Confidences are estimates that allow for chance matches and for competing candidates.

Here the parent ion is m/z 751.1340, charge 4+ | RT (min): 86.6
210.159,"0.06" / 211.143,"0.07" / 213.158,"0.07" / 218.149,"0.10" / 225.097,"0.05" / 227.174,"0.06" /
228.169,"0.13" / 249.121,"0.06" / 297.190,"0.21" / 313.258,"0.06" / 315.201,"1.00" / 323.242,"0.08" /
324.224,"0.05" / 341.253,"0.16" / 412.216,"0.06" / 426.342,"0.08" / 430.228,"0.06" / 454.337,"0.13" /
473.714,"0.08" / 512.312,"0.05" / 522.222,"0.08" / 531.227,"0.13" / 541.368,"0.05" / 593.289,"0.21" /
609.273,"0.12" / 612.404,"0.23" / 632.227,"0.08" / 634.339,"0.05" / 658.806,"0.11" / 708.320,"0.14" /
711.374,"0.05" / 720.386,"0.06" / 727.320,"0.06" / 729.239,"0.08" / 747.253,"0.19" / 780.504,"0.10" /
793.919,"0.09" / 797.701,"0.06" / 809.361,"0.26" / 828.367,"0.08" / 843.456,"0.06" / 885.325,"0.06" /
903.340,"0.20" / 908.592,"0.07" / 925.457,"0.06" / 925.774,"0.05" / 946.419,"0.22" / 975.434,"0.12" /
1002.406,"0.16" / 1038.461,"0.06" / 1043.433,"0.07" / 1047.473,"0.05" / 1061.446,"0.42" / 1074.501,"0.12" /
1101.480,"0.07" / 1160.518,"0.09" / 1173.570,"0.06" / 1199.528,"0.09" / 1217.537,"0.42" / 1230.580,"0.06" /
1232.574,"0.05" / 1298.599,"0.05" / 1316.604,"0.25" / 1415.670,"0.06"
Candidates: {"KVIISAPAKN(+0.98)EDATFVVGVN(+0.98)HTDYDPAK": "98%"}
Formula: C134H209N33O45; Monoisotopic mass: 3000.5080 Da; Intensity explained: 79%; Cleavages seen: 21 of 27; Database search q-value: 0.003; Measured neutral mass: 3000.507 Da
Annotation:
b2-H2O 210.16
b2-NH3 211.14
internal VI 213.16
y2 218.15
internal II 227.17
b2 228.17
internal TF 249.12
y3-H2O 297.19
a3 313.26
y3 315.20
b3-H2O 323.24
b3-NH3 324.22
b3 341.25
y4-H2O 412.22
a4 426.34
y4 430.23
b4 454.34
y8^2+ 473.71
b10^2+ 512.31
y9-H2O^2+ 522.22
y9^2+ 531.23
b5 541.37
y5 593.29
y11^2+ 609.27
b6 612.40
b12^2+ 634.34
y12^2+ 658.81
y6 708.32
b14-H2O^2+ 711.37
b14^2+ 720.39
b15^2+ 793.92
y7 809.36
b16^2+ 843.46
b9 908.59
y26^3+ 925.46
y8 946.42
y19-H2O^2+ 1038.46
y9-H2O 1043.43
y19^2+ 1047.47
y9 1061.45
y10 1160.52
y11-H2O 1199.53
y11 1217.54
y12-H2O 1298.60
y12 1316.60
y13 1415.67

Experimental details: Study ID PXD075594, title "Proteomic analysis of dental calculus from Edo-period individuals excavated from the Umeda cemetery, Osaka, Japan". The digest was prepared with trypsin. Spectra were recorded on Q Exactive Plus using HCD fragmentation.